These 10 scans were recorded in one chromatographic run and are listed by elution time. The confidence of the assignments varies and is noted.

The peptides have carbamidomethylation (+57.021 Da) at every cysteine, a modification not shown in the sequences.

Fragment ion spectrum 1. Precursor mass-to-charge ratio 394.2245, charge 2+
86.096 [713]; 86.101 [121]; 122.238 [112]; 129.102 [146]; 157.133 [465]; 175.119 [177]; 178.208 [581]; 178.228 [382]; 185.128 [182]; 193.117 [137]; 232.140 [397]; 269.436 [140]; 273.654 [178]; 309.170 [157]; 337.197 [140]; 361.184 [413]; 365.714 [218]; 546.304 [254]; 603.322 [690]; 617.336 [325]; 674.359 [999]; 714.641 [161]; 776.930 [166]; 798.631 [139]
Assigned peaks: y7 = 674.359; imm L/I = 86.096; y6 = 603.322; a2 = 157.133; y3 = 361.184; b2 = 185.128; y1 = 175.119
Plausible peptides:
* IAKGGADR (0.55)

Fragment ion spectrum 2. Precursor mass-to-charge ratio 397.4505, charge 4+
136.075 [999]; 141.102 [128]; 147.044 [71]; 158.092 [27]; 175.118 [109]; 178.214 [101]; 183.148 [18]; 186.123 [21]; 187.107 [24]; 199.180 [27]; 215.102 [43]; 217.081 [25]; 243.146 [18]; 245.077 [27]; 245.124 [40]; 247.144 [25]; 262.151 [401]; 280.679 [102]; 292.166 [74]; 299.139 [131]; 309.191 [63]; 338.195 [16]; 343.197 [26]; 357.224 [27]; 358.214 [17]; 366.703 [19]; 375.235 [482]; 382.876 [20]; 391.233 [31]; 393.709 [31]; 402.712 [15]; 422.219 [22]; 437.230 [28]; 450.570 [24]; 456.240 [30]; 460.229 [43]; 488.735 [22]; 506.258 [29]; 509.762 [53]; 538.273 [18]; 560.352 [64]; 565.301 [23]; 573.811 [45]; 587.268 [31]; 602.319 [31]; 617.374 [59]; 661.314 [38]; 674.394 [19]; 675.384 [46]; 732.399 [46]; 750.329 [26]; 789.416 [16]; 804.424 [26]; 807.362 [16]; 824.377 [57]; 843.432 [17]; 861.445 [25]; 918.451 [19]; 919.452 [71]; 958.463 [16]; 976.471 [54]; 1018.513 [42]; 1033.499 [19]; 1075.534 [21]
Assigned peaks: no ion series assigned
Plausible peptides: unidentified

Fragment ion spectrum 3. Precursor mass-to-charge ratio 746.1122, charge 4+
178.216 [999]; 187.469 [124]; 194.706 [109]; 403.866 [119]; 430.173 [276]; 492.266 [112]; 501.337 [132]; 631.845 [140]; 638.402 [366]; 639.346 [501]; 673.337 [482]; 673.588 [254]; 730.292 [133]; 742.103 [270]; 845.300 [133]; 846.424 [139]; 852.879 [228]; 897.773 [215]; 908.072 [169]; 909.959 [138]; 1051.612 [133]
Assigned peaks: y12 2+ = 639.346; y6 = 638.402; b3 = 430.173; b14 2+ = 852.879; b24 3+ = 908.072; b6 = 730.292; b7 = 845.300; y5 = 501.337
Plausible peptides:
* YEHANDDKSSLK(+114.04)SDPEGENIHAGLLK (0.50)
* YEHANDDK(+114.04)SSLKSDPEGENIHAGLLK (0.40)
Too few site-determining ions to place the modification firmly.
Protein: Pyridoxal-dependent decarboxylase domain-containing protein 1 (PDXDC1, Q6P996)
Taxon: Homo sapiens

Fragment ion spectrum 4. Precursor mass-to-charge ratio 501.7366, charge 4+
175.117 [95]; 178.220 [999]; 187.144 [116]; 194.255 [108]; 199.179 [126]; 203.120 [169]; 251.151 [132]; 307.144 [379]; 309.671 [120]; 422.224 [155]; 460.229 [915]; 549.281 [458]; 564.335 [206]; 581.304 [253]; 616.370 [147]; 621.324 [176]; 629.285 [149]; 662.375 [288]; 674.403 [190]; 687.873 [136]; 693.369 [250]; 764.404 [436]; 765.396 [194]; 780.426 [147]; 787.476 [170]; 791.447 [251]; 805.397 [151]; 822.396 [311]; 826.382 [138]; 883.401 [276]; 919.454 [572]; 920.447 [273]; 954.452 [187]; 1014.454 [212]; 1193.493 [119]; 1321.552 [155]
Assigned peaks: y6 2+ = 460.229; y6 = 919.454; y3 = 549.281; y2 = 307.144; y5 = 822.396; b10 = 1014.454
Plausible peptides:
* MGLGHEQGFGAPCLK(+114.04)CK (0.90)
Matched intensity: 31%
Cleavages seen: 5 of 16
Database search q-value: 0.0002
Protein: Testin (TES, Q9UGI8)
Taxon: Homo sapiens

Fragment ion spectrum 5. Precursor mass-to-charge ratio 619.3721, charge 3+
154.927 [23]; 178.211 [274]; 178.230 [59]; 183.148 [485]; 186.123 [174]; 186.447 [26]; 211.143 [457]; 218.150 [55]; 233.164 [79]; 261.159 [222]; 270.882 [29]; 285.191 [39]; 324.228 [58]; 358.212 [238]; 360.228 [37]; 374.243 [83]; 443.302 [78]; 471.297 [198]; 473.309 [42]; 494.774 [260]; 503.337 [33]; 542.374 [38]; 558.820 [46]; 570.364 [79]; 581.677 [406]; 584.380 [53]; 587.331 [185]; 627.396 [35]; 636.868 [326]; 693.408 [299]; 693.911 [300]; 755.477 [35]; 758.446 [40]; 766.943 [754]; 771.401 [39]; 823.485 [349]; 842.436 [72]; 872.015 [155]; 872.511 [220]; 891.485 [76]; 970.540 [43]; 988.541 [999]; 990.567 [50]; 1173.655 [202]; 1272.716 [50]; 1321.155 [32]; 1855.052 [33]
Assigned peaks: y9 = 988.541; y14 2+ = 766.943; a2 = 183.148; b2 = 211.143; y16 3+ = 581.677; y15 2+ = 823.485; y12 2+ = 636.868; y13 2+ iso1 = 693.911; y13 2+ = 693.408; y9 2+ = 494.774; internal-PLF = 358.212; internal-LF = 261.159; y16 2+ iso1 = 872.511; y11 = 1173.655; b4 = 471.297; y11 2+ = 587.331; internal-GK = 186.123; y16 2+ = 872.015; internal-LFL = 374.243; internal-PLFLV = 570.364; internal-LF-CO = 233.164; a4 = 443.302; y8 = 891.485; b3 = 324.228; y2 = 218.150; b5 = 584.380; y12 = 1272.716; y10 2+ = 558.820; y9-H2O = 970.540; internal-LFLV = 473.309; internal-VGK = 285.191; internal-FLV = 360.228
Plausible peptides:
* IPLFLVGKPGSSK(+114.04)SLAK (0.95)
Matched intensity: 90%
Cleavages seen: 10 of 16
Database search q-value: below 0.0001
Protein: E3 ubiquitin-protein ligase RNF213 (RNF213, Q63HN8)
Taxon: Homo sapiens

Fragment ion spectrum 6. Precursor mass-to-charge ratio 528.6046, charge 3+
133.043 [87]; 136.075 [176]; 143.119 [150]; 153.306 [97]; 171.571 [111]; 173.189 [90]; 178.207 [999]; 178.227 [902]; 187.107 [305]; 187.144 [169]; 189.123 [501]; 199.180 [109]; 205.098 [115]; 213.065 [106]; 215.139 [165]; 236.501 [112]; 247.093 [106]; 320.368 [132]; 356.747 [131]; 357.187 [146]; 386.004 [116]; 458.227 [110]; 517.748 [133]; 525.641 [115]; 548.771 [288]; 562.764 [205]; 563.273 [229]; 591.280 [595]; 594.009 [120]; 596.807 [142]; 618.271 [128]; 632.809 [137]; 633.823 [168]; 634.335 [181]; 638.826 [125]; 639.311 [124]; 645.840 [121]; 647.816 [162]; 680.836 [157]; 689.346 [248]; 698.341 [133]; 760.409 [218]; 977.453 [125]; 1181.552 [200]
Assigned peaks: b9 2+ = 591.280; y2 = 189.123; b11-H2O 2+ = 689.346; b5 = 760.409; b8 2+ = 562.764; b9 = 1181.552; b10 2+ = 647.816; b2 = 357.187; b11 2+ = 698.341; b10-H2O 2+ = 638.826; b7 = 977.453; b10-NH3 2+ = 639.311; imm C(cam) = 133.043
Plausible peptides:
* K(+114.04)NKFQCGFGLTIG (0.95)
Matched intensity: 32%
Cleavages seen: 7 of 12
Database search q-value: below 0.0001
Protein: Mitochondrial import receptor subunit TOM40 homolog (TOMM40, O96008)
Taxon: Homo sapiens

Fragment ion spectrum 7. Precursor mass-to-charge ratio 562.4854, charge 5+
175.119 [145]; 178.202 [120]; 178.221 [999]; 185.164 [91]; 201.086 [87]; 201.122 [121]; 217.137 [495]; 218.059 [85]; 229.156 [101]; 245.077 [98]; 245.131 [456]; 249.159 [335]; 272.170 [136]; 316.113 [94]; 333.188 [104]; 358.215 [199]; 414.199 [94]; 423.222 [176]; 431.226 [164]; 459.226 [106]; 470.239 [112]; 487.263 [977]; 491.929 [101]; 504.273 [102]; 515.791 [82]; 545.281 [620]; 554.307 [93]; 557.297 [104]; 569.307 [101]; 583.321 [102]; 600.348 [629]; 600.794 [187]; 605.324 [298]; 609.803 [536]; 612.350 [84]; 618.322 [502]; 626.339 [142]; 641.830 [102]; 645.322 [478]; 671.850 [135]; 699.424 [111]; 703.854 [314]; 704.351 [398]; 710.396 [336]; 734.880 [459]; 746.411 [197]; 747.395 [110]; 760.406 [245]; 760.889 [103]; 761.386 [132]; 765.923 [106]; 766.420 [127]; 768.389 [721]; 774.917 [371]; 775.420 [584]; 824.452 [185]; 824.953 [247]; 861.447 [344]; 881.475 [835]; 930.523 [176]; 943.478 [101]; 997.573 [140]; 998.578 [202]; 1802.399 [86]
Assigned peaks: y10 2+ = 545.281; y11 2+ = 609.803; y6 = 618.322; y12 2+ = 645.322; b11 2+ iso1 = 704.351; y8 = 861.447; a2 = 249.159; b11 2+ = 703.854; y7 = 746.411; y11-H2O 2+ = 600.794; y8 2+ = 431.226; y1 = 175.119; y3 = 333.188; internal-AED = 316.113
Plausible peptides:
* LYM(+15.99)K(+114.04)ARPFPDGLAEDIDKGEVSAR (0.90)
Matched intensity: 27%
Cleavages seen: 9 of 23
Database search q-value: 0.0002
Protein: Elongation factor 2 (EEF2, P13639)
Taxon: Homo sapiens

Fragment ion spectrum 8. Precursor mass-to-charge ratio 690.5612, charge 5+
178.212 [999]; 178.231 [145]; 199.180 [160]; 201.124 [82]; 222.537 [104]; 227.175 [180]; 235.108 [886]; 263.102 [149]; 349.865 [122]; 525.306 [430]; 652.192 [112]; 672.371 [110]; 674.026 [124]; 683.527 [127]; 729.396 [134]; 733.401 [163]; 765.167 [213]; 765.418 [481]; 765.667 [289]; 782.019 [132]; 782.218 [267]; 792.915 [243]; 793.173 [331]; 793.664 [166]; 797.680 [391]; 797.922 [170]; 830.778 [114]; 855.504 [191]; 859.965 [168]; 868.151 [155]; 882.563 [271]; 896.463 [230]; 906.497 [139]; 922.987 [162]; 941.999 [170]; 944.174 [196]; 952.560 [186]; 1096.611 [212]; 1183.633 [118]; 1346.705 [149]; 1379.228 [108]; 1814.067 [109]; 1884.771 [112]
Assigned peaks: a2 = 235.108; y8 2+ = 525.306; y23 3+ = 944.174; y6 = 855.504; y7 = 952.560; y14 2+ = 859.965; y21 3+ = 868.151; b2 = 263.102
Plausible peptides:
* DFEGAVDLLDKLNHYLEDKPSPPPVK(+114.04)ELR (0.90)
Matched intensity: 25%
Cleavages seen: 7 of 28
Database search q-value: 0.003
Protein: Exocyst complex component 8 (EXOC8, Q8IYI6)
Taxon: Homo sapiens

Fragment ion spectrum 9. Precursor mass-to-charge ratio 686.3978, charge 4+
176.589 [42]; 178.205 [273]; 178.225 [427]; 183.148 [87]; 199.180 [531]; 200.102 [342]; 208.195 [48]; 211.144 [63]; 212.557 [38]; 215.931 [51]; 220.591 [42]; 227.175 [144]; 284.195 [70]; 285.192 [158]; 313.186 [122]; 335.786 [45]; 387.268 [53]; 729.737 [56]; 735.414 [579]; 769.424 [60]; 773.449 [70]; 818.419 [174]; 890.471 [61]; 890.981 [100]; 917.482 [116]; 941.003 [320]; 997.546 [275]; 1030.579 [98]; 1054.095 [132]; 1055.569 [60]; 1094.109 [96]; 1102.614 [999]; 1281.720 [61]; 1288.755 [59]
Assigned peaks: y18 2+ = 1102.614; y18 3+ = 735.414; a2 = 199.180; internal-GAA = 200.102; y15 2+ = 941.003; y16 2+ = 997.546; y7 = 818.419; b2 = 227.175; y17 2+ = 1054.095; internal-LGAA = 313.186; y8 = 917.482; y9 = 1030.579; y18-NH3 2+ = 1094.109; internal-LP-CO = 183.148; b3 = 284.195; internal-LP = 211.144; y14 2+ = 890.471; y13 2+ = 769.424; y3 = 387.268
Plausible peptides:
* LLGAALPLLTK(+114.04)EQLHLVMQGDVIR (0.99)
Matched intensity: 74%
Cleavages seen: 12 of 23
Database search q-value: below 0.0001
Protein: Myb-binding protein 1A (MYBBP1A, Q9BQG0)
Taxon: Homo sapiens

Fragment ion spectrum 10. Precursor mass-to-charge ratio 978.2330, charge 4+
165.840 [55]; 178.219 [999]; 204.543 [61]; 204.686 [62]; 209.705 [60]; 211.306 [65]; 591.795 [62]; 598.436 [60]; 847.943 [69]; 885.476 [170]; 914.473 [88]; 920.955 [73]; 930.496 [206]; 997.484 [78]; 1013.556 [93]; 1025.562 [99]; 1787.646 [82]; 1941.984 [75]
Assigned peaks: no ion series assigned
Plausible peptides: no confident match

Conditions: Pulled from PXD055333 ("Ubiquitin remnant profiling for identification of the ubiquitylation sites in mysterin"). The sample was sourced from Homo sapiens. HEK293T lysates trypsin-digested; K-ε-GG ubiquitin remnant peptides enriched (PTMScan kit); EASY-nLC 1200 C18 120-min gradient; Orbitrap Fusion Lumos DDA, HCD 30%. Sample conditions: strain: HEK293T; material: cells; genotype: mysterin RING finger mutant (H4014N) overexpression; extract: K-ε-GG ubiquitin remnant peptide enrichment. Proteolysis: trypsin. Data were collected with HCD fragmentation on Orbitrap Fusion Lumos.